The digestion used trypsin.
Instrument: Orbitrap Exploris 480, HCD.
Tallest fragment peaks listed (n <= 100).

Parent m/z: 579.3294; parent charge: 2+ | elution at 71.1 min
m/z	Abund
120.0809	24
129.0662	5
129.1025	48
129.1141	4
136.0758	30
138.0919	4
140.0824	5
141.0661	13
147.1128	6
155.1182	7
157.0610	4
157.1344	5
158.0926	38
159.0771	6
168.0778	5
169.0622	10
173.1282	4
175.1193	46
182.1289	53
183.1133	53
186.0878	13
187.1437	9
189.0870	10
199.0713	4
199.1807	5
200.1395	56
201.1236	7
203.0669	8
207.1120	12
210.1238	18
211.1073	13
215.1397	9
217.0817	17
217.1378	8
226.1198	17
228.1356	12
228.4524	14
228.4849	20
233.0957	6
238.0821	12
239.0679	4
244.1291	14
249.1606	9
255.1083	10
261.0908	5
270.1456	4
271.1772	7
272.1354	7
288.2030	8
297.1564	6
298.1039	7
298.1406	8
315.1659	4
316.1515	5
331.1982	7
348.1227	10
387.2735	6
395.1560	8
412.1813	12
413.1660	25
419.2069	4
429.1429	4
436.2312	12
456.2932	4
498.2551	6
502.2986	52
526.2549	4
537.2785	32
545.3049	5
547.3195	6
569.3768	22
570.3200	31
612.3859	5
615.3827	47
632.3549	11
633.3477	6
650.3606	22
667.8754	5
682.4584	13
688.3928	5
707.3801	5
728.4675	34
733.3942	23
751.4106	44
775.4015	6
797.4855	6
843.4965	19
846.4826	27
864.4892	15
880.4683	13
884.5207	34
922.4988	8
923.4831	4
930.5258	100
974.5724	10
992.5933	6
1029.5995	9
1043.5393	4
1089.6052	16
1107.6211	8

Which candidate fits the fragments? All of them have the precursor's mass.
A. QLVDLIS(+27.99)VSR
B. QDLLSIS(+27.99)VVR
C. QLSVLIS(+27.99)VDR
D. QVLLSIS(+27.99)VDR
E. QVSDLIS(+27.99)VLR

E, namely QVSDLIS(+27.99)VLR. For the b and y ions, the match counts are 2 for A, 3 for B, 2 for C, 4 for D and 11 for E.

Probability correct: 90%
Matched peaks:
  129.1141 imm. R
  158.0926 y1-NH3
  175.1193 y1
  200.1395 a2
  210.1238 b2-H2O
  211.1073 b2-NH3
  228.1356 b2
  271.1772 y2-NH3
  288.2030 y2
  297.1564 b3-H2O
  298.1406 b3-NH3
  315.1659 b3
  316.1515 internal SDL
  387.2735 y3
  412.1813 b4-H2O
  413.1660 b4-NH3
  502.2986 y4
  526.2549 b5-NH3
  570.3200 prec-H2O²⁺
  615.3827 y5
  728.4675 y6
  843.4965 y7
  930.5258 y8
  1029.5995 y9